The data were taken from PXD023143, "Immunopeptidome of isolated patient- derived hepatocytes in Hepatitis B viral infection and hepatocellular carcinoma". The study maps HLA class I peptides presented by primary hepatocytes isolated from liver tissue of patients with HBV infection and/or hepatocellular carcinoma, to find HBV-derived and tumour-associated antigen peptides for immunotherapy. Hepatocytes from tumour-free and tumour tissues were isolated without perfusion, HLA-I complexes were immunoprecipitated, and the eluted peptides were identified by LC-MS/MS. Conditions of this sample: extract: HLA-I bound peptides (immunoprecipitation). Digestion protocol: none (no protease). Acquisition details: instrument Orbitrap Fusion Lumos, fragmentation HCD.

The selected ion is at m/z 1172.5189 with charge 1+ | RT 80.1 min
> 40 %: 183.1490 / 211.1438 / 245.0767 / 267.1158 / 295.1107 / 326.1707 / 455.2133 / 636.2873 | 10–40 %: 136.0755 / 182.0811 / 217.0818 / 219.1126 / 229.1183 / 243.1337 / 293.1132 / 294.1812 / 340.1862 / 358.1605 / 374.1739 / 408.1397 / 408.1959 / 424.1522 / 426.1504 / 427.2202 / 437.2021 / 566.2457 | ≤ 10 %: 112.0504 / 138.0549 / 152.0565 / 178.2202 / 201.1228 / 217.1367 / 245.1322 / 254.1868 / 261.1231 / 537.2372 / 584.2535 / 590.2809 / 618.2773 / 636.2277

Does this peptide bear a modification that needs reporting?
Nope.

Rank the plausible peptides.
  YMIEPIDEY	very high

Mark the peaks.
imm. Y at 136.0755 | y1 at 182.0811 | a2 at 267.1158 | y2-H2O at 293.1132 | b2 at 295.1107 | int(PID) at 326.1707 | int(IEP) at 340.1862 | int(IDE) at 358.1605 | int(MIE) at 374.1739 | y3-H2O at 408.1397 | b3 at 408.1959 | y3 at 426.1504 | int(EPID) at 455.2133 | b4 at 537.2372 | y5-H2O at 618.2773 | y5 at 636.2873

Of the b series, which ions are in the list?
b2, b3 and b4.

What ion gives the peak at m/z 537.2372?
m/z 537.2372 is assigned as b4, that is, the first 4 residues (YMIE), charge 1+.

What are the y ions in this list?
y1, y3 and y5.